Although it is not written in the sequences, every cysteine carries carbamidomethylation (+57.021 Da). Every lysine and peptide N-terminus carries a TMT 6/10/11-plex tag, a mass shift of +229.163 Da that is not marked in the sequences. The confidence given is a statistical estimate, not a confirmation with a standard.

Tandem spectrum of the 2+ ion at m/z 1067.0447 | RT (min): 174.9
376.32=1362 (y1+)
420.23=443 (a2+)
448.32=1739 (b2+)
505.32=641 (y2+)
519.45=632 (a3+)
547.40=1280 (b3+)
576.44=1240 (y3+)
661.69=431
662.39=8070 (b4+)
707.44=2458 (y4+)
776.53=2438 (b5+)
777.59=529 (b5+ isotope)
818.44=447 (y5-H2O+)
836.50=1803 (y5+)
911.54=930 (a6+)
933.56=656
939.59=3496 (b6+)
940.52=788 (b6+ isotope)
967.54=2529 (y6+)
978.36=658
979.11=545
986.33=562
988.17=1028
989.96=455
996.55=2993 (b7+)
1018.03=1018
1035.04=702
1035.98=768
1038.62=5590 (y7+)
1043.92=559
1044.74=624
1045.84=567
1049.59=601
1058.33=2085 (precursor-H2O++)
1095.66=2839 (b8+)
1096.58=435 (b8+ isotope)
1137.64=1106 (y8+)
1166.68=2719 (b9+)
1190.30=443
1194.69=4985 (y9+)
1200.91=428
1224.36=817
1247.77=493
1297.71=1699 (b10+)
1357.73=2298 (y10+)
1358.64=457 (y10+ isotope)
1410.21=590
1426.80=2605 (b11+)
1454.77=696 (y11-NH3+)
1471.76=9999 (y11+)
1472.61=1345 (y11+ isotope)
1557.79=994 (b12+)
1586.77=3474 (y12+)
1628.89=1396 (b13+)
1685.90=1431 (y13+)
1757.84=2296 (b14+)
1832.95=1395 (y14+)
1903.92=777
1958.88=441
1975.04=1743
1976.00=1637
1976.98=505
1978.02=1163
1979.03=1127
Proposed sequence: AFVDNYGVAMEMAEK, 99%
PTMs: only the fixed ones | Precursor error: +2.8 ppm | Explained intensity: 81% | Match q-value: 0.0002 | Source protein: Breakpoint cluster region protein (BCR, P11274) | Residues: 593-607 | Taxon: Homo sapiens | Precursor neutral mass: 2132.075 Da | Residues whose order the peaks leave open: none

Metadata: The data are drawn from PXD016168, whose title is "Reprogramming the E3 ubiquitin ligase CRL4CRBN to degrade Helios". Organism(s): Homo sapiens. Conditions of this sample: run type: fraction series; strain: Jurkat; material: cells; health: T-cell acute lymphoblastic leukemia cell line; time: 4 hours; tmt channels: vehicle (DMSO) x3, ALV1 1 µM, ALV2 1 µM; fraction: 20. The enzyme used for digestion was trypsin. Mass spectrometer Orbitrap Fusion Lumos, fragmentation CID. MS2 resolution: low (0.5 m/z tolerance).